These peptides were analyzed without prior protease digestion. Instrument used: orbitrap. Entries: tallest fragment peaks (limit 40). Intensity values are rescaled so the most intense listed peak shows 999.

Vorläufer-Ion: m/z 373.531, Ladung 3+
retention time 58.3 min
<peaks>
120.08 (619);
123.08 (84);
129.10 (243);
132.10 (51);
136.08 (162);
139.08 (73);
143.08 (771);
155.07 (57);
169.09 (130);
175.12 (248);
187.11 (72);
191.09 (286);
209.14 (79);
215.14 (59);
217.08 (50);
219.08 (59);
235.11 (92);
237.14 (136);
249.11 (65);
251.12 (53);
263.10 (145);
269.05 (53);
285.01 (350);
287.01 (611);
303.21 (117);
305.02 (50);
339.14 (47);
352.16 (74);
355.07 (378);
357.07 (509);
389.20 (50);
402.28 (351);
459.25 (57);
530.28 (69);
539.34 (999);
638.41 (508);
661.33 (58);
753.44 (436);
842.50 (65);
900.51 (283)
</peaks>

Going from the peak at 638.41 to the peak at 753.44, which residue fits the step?
The gap equals 115.03 and corresponds to aspartate (D), which has a residue mass of 115.03.

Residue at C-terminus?
Arginine, i.e. R.

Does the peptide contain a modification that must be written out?
No, there is none to report.

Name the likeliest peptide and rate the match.
SMFDVHVKR, probability 0.99

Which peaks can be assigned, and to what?
y4 = 539.34, imm F = 120.08, y5 = 638.41, y6 = 753.44, y3 = 402.28, a2 = 191.09, y7 = 900.51, y1 = 175.12, internal FD = 263.10, internal VH = 237.14, y2 = 303.21, internal FD-CO = 235.11, internal VH-CO = 209.14, internal DVH = 352.16, b2 = 219.08

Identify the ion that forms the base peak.
At m/z 539.34: y4, corresponding to the last 4 residues (HVKR), charge 1+.

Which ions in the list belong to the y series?
y1, y2, y3, y4, y5, y6 and y7.

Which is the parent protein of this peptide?
Glycogen phosphorylase, brain form (PYGB, P11216), residues 562 to 570.